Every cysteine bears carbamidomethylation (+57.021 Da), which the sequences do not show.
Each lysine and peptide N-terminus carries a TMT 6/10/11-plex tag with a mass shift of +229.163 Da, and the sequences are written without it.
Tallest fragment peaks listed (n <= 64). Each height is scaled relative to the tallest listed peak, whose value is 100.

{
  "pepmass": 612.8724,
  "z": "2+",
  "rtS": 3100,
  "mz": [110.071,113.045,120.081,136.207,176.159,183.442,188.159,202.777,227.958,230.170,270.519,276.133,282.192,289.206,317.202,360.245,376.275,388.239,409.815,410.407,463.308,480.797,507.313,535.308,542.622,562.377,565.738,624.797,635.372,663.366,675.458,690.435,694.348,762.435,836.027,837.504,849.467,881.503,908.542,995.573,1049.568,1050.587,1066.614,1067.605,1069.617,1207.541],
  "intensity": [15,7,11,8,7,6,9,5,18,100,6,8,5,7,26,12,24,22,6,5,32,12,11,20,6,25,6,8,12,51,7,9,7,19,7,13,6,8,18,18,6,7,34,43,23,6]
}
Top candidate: SAFQVSK
Certainty: 99%
Mods: only the fixed ones
Calculated monoisotopic mass: 1223.7280 Da
Protein match: Pyruvate kinase (Pyk, O62619)
Residues: 439-445
Species: Drosophila melanogaster
Residues the ladder does not order: none
Peak labels:
120.081	immonium F
230.170	cleaved tag
276.133	internal-FQ
289.206	a1
317.202	b1
360.245	a2
376.275	y1
388.239	b2
463.308	y2
507.313	a3
535.308	b3
562.377	y3
635.372	a4
663.366	b4
690.435	y4
762.435	b5
837.504	y5
849.467	b6
908.542	y6

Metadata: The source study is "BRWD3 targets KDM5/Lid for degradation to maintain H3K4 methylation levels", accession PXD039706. Sample source (organism): Drosophila melanogaster. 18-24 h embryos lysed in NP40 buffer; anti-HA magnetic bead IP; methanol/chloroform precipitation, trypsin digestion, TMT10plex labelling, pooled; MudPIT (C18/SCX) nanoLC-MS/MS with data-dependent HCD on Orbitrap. enzyme=trypsin. Precursors were fragmented using HCD; instrument: Orbitrap Fusion.